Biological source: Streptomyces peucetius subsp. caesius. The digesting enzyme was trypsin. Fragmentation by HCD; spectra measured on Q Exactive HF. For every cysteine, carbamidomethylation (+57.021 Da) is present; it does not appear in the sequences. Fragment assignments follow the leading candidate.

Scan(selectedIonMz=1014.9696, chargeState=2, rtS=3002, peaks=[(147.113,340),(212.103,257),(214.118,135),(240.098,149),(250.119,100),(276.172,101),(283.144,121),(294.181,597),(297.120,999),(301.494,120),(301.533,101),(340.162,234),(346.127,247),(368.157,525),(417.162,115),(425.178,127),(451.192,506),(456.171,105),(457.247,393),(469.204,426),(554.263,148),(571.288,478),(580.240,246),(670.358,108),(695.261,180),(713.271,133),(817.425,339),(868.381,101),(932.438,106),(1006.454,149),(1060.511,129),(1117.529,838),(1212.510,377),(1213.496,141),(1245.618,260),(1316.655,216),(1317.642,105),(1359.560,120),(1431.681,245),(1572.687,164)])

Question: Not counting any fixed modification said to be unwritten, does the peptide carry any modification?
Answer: Yes. Modification list: cyclisation to pyroglutamate on the N-terminus.

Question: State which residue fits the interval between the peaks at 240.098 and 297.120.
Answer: Peak-to-peak difference 57.022; matches glycine (G), residue mass 57.021.

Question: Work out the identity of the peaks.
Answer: y1 147.113, y2 294.181, y3 457.247, y4 571.288, y5 670.358, y6 817.425, y7 932.438, y9 1060.511, y10 1117.529, y11 1245.618, y12 1316.655, y13 1431.681, b2 240.098, b3 297.120, b4 368.157, b5 469.204, b7 713.271, b13 1212.510, b14 1359.560, b16 1572.687, b17(2+) 868.381, y2-H2O 276.172, y4-NH3 554.263, b5-H2O 451.192, b6-H2O 580.240, b7-H2O 695.261, a2 212.103, a4 340.162, precursor-NH3(2+) 1006.454, internal-VN 214.118, internal-ATED 417.162, internal-NYF 425.178

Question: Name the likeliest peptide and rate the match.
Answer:
#1 [Gln->pyro-Glu]-QQGATEDAKGGADFVNYFK (99%)

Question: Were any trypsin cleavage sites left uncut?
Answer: After K9; 1 in total.

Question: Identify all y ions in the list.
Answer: y1, y2, y3, y4, y5, y6, y7, y9, y10, y11, y12 and y13.

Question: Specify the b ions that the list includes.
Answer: b2, b3, b4, b5, b7, b13, b14, b16 and b17.

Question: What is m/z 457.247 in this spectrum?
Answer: You are looking at y3 at m/z 457.247, which corresponds to the last 3 residues (YFK), charge 1+.